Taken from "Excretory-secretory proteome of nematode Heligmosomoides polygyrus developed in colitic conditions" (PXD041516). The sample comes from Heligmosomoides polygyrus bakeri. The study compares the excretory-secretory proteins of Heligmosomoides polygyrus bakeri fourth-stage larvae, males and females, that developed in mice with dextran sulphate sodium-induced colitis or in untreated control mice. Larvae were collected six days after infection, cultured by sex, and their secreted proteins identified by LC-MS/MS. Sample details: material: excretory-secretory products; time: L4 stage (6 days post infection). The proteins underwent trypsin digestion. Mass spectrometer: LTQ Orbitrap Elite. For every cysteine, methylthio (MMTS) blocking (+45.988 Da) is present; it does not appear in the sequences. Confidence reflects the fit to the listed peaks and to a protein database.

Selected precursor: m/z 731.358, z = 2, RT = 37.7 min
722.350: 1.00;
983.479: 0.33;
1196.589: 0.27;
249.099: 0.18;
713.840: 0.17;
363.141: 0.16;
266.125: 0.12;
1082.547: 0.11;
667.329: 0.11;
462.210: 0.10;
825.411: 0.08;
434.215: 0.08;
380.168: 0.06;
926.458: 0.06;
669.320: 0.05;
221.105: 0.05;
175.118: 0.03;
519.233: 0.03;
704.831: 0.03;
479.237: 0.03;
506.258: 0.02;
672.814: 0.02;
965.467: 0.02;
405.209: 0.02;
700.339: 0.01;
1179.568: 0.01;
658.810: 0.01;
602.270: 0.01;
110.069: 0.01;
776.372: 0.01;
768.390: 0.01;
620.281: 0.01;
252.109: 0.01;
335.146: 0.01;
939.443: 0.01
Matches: {"QHNVGTGVYTTER": "confident"}
Mods: none
Calculated monoisotopic mass: 1460.7008 Da
Intensity explained: 87%
From protein: Lysozyme-1 (lys-1, G3C8W1)
Position in protein: 149-161
Protein's organism: Heligmosomoides polygyrus
Observed mass: 1460.701 Da
Explained peaks: 175.118: y1; 249.099: b2-17; 252.109: internal HN; 266.125: b2; 363.141: b3-17; 380.168: b3; 405.209: y3; 462.210: b4-17; 479.237: b4; 506.258: y4; 519.233: b5-17; 620.281: b6-17; 658.810: y12-17(2+); 667.329: y12(2+); 669.320: y5; 722.350: precursor-18(2+); 768.390: y6; 776.372: b8-17; 825.411: y7; 926.458: y8; 965.467: y9-18; 983.479: y9; 1082.547: y10; 1179.568: y11-17; 1196.589: y11